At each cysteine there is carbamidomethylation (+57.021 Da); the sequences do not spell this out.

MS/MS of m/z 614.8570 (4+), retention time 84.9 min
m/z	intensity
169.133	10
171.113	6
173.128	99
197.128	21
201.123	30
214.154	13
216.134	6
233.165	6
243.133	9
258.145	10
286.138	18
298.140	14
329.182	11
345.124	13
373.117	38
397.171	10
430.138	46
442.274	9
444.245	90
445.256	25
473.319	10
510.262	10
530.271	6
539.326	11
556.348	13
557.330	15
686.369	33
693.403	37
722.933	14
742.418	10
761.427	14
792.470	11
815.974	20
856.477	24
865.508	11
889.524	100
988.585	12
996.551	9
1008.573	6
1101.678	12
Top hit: SIQLDGLVWGASKLVPVGYGIRK
Confidence: firm, 99%
Formula: C114H186N30O30
Calculated monoisotopic mass: 2455.3951 Da
Precursor mass error: +1.5 ppm
Intensity explained: 50%
Source protein: Elongation factor 1-delta (EEF1D, P29692)
Location: 220-242
Organism: Homo sapiens
Observed mass: 2455.399 Da
Peak annotations: 889.524 y8, 173.128 a2, 693.403 y6, 201.123 b2, 197.128 internal VP, 815.974 y15++, 286.138 internal LDG, 722.933 y14++, 988.585 y9, 1101.678 y10, 329.182 b3, 865.508 y16++, 792.470 y7, 169.133 internal VP-CO, 473.319 y4, 171.113 internal GL, 216.134 internal SK

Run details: Material from Homo sapiens was analysed. Recorded for this sample: clinical group: rheumatoid arthritis; material: CD14+ monocytes; method: LC-MS/MS Q Exactive. Cleaved with trypsin. The method of fragmentation was HCD.